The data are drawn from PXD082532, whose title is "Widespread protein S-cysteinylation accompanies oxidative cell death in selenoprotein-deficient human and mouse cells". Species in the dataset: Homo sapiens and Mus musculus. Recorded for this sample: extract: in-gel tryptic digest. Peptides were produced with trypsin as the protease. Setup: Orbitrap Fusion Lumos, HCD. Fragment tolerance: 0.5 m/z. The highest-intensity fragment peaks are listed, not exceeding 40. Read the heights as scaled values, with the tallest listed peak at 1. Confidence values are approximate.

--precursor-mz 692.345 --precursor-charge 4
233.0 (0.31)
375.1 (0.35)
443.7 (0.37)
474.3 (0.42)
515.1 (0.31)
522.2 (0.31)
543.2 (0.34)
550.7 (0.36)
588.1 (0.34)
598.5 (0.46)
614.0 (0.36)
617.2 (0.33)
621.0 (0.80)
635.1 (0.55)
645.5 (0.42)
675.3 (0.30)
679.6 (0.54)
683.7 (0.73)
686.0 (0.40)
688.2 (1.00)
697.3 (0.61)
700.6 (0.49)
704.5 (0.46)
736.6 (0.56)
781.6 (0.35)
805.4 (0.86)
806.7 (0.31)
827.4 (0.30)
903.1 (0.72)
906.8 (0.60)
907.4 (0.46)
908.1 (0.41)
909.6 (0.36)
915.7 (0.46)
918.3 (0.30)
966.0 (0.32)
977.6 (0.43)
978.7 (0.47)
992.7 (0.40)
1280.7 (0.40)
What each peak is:
- 522.2: y4
- 805.4: y7
- 906.8: y8
- 977.6: y9
- 543.2: b4
- 697.3: b12++
- 827.4: b14++ or b22+++
ID: (-17.03)-QFHFTGWPDHGVPYHATGLLSFIR
Assignment confidence: 90%
Other possibilities: none
Mods: cyclisation to pyroglutamate on the N-terminus
Formula: C133H180N34O32
Explained intensity: 19%
Precursor neutral mass: 2765.351 Da